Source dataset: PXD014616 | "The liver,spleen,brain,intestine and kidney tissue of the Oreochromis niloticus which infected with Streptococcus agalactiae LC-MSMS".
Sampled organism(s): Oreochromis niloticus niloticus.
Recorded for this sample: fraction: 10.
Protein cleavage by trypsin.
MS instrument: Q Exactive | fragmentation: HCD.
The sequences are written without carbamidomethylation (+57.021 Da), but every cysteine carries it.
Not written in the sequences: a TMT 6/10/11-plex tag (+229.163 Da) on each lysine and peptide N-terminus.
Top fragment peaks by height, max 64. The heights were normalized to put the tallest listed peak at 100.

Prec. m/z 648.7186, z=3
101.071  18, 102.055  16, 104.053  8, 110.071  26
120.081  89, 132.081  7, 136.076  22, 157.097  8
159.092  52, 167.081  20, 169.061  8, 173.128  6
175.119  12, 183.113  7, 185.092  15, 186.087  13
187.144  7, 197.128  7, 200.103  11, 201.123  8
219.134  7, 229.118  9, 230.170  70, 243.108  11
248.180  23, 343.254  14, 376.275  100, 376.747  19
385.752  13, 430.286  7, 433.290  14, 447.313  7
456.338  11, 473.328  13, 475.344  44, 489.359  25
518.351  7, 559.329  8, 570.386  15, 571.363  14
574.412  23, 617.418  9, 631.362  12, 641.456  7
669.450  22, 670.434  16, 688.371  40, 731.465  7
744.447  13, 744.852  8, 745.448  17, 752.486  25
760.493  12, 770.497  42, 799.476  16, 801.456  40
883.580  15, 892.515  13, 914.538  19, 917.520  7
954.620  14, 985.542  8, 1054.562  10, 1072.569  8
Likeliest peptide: SLEELLLDANQLK
Probability correct: 98%
Modifications: only the fixed ones | Molecular formula: C81[13C]8H152N18[15N]2O27 | Calculated mass: 1943.1345 Da | Error: -0.3 ppm | Share of listed intensity explained: 31% | Protein: Protein scribble homolog (SCRIB, A0A669C732) | Taxon: Oreochromis niloticus | Precursor neutral mass: 1943.134 Da
Fragment ions: 376.275 is y1 | 230.170 is cleaved tag | 688.371 is b4 | 801.456 is b5 | 489.359 is y2 | 914.538 is b6 | 101.071 is Imm-Q | 102.055 is Imm-E | 617.418 is y3 | 559.329 is b3 | 917.520 is y6 | 430.286 is b2 | 731.465 is y4